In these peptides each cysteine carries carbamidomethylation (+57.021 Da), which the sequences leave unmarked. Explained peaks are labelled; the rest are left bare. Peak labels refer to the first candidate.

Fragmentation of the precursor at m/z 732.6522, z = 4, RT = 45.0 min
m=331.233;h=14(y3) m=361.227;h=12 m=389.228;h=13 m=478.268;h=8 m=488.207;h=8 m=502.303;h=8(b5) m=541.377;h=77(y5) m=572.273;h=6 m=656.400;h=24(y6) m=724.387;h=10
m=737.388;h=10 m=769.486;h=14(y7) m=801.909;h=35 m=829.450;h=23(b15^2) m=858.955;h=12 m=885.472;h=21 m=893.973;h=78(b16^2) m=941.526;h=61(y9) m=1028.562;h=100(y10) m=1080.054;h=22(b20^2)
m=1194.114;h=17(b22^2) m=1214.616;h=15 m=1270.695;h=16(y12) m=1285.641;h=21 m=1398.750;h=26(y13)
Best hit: ALGFIADEKSREVLQELSGDLDPIIAK (90%)
Mods: none
Formula: C130H215N33O43
Monoisotopic mass: 2926.5652 Da
Precursor mass error: +5.0 ppm
Matched intensity: 74%
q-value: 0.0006

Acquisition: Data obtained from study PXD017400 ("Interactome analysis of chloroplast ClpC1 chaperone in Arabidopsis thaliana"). This sample is of Arabidopsis thaliana origin. Sample details: material: rosette leaf, StrepTactin affinity eluate. The proteins had been digested by trypsin. These spectra were measured on Q Exactive.